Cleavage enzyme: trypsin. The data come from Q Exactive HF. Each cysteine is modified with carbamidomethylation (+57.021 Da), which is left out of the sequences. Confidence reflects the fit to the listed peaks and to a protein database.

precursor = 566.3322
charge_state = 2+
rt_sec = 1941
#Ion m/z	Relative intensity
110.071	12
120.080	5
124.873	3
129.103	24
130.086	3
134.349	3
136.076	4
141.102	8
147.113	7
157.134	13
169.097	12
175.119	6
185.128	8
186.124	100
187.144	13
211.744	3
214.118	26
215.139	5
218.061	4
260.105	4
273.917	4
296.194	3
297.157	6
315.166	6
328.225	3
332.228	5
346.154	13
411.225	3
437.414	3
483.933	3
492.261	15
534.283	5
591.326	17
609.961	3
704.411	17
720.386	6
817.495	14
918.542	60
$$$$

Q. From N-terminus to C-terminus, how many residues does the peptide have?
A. The peptide has 10 residues.

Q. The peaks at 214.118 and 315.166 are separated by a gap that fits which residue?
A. The interval measures 101.048 and matches threonine (T), residue mass 101.048.

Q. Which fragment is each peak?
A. y1-H2O at 129.103; y1-NH3 at 130.086; y1 at 147.113; a2 at 186.124; int(TL-CO) at 187.144; b2 at 214.118; int(TL) at 215.139; int(CG) at 218.061; int(VC) at 260.105; b3-H2O at 297.157; b3 at 315.166; y3 at 332.228; int(CGK) at 346.154; b4-NH3 at 411.225; y4 at 492.261; y5 at 591.326; y6 at 704.411; y7 at 817.495; y8 at 918.542

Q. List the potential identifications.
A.
1. NVTLLVCGKK - very high, 99%

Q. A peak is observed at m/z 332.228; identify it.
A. Assignment for m/z 332.228: y3, i.e. the last 3 residues (GKK), charge 1+.

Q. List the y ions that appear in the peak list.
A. y1, y3, y4, y5, y6, y7 and y8.

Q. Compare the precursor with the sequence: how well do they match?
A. Theory gives m/z 566.3314; the error is then +1.5 ppm.